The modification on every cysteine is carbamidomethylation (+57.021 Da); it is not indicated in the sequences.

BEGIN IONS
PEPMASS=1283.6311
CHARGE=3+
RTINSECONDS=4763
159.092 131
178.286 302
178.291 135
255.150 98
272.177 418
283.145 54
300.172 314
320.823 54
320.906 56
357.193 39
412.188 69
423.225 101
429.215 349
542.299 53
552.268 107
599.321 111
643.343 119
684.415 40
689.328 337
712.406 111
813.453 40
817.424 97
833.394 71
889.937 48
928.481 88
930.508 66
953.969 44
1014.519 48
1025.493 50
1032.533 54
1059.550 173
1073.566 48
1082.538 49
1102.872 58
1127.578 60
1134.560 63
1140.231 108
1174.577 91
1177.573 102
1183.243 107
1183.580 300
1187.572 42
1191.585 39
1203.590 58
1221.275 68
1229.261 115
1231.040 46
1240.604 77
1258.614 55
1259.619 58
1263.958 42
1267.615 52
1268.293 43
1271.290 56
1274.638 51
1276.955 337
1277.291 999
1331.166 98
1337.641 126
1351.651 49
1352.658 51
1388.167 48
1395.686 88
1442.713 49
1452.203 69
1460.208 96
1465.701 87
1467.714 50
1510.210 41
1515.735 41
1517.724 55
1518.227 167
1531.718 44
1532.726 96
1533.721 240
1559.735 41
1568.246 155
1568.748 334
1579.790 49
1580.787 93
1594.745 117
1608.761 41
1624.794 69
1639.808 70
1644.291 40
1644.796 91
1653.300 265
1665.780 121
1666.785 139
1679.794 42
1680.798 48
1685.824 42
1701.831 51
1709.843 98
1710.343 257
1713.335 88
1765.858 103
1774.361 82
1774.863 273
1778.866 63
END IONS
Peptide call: no peptide assigned
Precursor neutral mass: 3847.871 Da

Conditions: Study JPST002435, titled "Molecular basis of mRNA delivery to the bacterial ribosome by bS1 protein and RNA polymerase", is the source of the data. The analysed material came from Escherichia coli. Conditions of this sample: fraction: peptide SEC fraction 7. Digested with trypsin. Instrument: Orbitrap Fusion Lumos (fragmentation by HCD).